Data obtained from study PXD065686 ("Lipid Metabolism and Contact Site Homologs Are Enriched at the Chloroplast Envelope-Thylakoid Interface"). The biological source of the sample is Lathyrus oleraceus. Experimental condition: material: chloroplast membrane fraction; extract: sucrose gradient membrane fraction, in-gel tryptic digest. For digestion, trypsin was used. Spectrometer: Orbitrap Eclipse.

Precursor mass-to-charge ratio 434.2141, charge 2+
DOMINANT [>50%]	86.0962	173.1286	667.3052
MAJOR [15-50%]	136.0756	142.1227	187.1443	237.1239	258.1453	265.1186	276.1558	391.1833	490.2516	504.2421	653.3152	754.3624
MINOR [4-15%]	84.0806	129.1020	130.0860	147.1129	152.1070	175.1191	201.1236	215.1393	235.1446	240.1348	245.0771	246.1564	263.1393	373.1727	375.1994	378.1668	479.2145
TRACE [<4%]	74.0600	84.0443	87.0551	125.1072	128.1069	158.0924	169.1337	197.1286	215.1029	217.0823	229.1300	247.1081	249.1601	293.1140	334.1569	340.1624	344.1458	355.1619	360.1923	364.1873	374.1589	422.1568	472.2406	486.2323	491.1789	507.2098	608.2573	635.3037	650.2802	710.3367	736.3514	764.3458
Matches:
1. SLYEEAR | 0.99
Modifications: none
Theoretical neutral mass: 866.4134 Da
Error: +0.3 ppm
Bonds covered: 5 of 6
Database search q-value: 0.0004
Protein match: Inactive ATP-dependent zinc metalloprotease FTSHI 2 (KIW84_058165, A0A9D5APW6)
Location: 508-514
Stretches of unproven order: S1-L2
Fragment annotation: 84.04 [E-H2O immonium], 86.10 [L/I immonium], 136.08 [Y immonium], 158.09 [y1-NH3], 173.13 [a2], 175.12 [y1], 201.12 [b2], 229.13 [y2-NH3], 246.16 [y2], 265.12 [int. YE-CO], 293.11 [int. YE], 334.16 [y5++], 364.19 [b3], 375.20 [y3], 422.16 [int. YEE], 486.23 [y4-H2O], 504.24 [y4], 650.28 [y5-NH3], 667.31 [y5]
Another precursor seems to contribute: ITYVDEK [z=2] - 147.11 [y1], 215.14 [b2], 276.16 [y2], 391.18 [y3], 490.25 [y4], 653.32 [y5], 754.36 [y6]